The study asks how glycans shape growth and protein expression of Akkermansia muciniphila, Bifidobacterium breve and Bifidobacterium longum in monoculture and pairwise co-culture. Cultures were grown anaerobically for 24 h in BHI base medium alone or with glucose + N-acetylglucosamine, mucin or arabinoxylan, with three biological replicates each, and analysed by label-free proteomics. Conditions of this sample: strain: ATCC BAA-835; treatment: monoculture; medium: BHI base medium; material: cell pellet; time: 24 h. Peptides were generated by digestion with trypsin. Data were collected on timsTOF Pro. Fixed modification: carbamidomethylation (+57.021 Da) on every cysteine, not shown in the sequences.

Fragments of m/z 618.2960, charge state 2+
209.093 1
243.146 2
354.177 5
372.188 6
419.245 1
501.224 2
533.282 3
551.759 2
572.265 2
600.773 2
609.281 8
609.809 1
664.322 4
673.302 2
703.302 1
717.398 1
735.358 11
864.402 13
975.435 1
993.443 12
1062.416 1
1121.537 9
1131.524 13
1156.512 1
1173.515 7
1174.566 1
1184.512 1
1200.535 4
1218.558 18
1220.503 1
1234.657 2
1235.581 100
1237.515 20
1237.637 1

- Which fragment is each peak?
  419.25 -> y3; 533.28 -> y4; 664.32 -> y5; 735.36 -> y6; 864.40 -> y7; 993.44 -> y8; 1121.54 -> y9; 243.15 -> b2; 372.19 -> b3; 501.22 -> b4; 572.27 -> b5; 703.30 -> b6; 975.44 -> y8-H2O; 354.18 -> b3-H2O; 609.28 -> prec-H2O 2+; 1235.58 -> prec

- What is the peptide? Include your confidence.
  NKEEAMNMLR - near certain, 99%

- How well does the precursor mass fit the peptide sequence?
  Expected m/z 618.2972; deviation -1.9 ppm.

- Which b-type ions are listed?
  b2, b3, b4, b5 and b6.

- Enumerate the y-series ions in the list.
  y3, y4, y5, y6, y7, y8 and y9.

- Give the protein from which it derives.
  Peptide chain release factor 2 (prfB, B2UMD9), residues 243 to 252.